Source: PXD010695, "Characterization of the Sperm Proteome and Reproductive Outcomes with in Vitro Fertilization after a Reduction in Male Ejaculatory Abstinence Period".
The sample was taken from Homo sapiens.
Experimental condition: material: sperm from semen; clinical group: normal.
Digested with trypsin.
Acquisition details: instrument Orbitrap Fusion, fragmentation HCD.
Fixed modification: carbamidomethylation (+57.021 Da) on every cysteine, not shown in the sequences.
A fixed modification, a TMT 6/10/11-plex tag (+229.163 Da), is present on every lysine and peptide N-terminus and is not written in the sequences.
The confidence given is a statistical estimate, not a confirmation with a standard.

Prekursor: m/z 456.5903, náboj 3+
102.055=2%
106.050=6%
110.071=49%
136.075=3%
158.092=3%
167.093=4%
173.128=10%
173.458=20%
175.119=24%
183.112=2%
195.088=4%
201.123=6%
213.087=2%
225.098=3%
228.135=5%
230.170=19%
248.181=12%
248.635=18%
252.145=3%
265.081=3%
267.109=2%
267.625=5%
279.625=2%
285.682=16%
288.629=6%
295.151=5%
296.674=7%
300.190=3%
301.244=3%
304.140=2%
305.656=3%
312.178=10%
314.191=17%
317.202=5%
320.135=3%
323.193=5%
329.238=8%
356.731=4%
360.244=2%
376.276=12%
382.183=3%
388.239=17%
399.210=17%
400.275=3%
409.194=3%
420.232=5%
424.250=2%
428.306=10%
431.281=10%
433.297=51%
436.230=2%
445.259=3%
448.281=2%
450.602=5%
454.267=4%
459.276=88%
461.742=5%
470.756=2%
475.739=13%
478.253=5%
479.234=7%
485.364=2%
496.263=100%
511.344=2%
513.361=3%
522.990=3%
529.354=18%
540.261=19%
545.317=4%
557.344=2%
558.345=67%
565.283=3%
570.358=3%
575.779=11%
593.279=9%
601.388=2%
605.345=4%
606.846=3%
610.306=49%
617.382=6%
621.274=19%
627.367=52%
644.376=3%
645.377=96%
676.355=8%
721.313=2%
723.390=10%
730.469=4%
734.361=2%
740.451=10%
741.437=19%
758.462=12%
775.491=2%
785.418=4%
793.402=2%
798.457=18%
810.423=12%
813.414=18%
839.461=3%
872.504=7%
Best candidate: SAAVSLNPSHR (prob. 99%)
Mods: only the fixed ones | Chemical formula: C55[13C]4H99N18[15N]O18 | Error: -2.1 ppm | Order not shown by the fragments: none
Peak annotations:
110.071,imm H
158.092,y1-NH3+
173.128,int(SL-CO)
175.119,y1+
183.112,int(SL-H2O)
201.123,int(SL)
225.098,int(SH)
228.135,int(LN)
230.170,cleaved tag
248.635,y4++
295.151,y2-NH3+
300.190,int(VSL)
305.656,y5++
312.178,y2+
317.202,b1+
360.244,a2+
382.183,y3-NH3+
388.239,b2+
399.210,y3+
431.281,a3+
459.276,b3+
478.253,y4-H2O+
479.234,y4-NH3+
496.263,y4+
558.345,b4+
593.279,y5-NH3+
610.306,y5+
617.382,a5+
627.367,b5-H2O+
645.377,b5+
723.390,y6+
730.469,a6+
740.451,b6-H2O+
758.462,b6+
793.402,y7-NH3+
810.423,y7+
872.504,b7+